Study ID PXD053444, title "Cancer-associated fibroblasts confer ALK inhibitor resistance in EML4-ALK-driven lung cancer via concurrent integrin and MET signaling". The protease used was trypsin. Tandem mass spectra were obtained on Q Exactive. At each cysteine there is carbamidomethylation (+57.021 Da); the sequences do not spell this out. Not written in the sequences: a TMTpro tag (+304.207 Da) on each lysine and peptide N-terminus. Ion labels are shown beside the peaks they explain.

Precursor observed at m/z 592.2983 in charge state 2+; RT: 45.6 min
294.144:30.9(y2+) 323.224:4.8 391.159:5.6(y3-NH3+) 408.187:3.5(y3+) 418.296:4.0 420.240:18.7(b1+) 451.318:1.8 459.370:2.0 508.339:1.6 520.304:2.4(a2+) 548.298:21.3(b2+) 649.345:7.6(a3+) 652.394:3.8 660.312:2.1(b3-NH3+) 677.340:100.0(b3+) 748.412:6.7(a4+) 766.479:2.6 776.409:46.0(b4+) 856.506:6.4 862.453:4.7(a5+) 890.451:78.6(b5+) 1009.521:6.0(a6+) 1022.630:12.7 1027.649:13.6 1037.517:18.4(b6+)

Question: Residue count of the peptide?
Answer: Number of residues: 7.

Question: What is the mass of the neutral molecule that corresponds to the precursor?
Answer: Mass (neutral) 1182.582 Da, computed as (m/z − 1.00728) × 2.

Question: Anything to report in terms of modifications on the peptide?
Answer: No.

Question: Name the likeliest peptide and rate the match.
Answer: DQEVNFQ (0.99)

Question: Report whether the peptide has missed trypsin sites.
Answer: No.

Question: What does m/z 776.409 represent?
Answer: m/z 776.409 is identified as b4+, representing the first 4 residues (DQEV), charge 1+.

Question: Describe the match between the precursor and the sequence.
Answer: Since the calculated m/z is 592.2994, the error works out to -1.8 ppm.